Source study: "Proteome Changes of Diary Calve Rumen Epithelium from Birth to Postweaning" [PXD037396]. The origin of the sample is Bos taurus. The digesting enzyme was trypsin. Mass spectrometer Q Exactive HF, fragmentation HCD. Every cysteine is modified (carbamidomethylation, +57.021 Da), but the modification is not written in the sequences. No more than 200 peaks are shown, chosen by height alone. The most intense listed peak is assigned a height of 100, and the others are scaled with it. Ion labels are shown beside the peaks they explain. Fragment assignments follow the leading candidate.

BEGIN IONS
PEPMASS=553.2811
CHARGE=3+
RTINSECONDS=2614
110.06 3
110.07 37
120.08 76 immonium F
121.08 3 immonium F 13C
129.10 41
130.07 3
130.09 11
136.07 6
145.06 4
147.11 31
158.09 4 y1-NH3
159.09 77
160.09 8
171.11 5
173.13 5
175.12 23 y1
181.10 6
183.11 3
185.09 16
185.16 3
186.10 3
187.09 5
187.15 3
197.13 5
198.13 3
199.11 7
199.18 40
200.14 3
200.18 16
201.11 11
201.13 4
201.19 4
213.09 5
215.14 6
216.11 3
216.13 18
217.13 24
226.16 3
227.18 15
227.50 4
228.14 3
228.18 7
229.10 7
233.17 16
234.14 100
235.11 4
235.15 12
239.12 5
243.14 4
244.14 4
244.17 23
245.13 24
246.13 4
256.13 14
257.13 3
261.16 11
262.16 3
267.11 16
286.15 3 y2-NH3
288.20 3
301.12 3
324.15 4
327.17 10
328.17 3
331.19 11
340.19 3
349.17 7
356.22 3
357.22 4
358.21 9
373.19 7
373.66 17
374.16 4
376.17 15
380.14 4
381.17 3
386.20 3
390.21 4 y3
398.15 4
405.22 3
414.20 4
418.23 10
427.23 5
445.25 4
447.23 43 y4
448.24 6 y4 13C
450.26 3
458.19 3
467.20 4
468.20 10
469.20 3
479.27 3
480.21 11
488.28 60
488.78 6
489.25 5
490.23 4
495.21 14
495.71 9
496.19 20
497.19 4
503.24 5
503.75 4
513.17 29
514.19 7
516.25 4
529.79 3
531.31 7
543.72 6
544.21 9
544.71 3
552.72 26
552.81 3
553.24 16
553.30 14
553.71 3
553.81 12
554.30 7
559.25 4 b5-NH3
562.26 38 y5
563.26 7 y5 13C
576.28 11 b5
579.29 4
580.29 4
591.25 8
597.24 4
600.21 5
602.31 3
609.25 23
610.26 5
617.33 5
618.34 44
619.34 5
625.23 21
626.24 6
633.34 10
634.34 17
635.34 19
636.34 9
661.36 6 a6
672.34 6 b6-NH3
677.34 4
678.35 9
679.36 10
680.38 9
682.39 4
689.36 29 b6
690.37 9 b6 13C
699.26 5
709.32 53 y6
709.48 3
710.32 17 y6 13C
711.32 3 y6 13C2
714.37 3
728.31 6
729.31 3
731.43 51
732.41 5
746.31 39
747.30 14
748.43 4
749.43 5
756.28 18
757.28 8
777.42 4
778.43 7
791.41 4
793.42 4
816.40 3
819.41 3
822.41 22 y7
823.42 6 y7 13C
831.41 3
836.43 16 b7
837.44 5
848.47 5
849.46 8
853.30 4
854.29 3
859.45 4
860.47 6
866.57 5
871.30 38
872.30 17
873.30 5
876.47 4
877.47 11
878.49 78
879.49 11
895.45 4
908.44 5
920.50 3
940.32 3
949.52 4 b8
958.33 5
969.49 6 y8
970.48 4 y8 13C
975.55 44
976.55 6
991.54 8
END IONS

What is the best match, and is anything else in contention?
FKGENIFIFDGSQR, probability 99%
Probably co-isolated: MPFLSISSPK (2+, m/z 553.80): 147.11 = y1; 229.10 = b2; 244.17 = y2; 376.17 = b3; 418.23 = y4; 531.31 = y5; 618.34 = y6; 731.43 = y7; 975.55 = y9